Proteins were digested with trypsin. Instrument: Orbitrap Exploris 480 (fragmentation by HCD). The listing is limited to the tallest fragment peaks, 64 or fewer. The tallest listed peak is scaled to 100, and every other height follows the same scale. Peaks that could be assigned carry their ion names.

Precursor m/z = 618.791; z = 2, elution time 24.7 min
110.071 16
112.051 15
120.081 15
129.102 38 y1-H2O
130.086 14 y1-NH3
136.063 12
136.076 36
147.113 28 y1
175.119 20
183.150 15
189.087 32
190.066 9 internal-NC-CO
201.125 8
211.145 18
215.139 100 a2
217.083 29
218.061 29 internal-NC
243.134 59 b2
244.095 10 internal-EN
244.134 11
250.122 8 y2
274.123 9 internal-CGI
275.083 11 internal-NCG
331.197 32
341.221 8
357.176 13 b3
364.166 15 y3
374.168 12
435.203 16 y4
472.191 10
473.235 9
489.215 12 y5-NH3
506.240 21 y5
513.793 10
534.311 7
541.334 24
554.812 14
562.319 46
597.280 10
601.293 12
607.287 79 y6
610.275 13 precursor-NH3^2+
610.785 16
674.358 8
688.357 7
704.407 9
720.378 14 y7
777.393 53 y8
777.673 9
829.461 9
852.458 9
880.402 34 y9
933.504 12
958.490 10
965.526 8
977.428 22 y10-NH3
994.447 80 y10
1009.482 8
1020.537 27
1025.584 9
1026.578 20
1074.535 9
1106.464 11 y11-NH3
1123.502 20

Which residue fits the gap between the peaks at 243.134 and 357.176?
The distance between the peaks is 114.042, which fits the residue mass of asparagine (N), 114.043.

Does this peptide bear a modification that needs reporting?
No, nothing to report.

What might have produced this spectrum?
LENCGITAANCK
Conf.: very strong, 99%

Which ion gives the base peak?
Identity of m/z 215.139: a2 - the first 2 residues (LE), charge 1+, minus CO.

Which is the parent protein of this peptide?
Ribonuclease inhibitor (Rnh1, Q91VI7), residues 201 to 212.

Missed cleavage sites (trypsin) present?
No, none.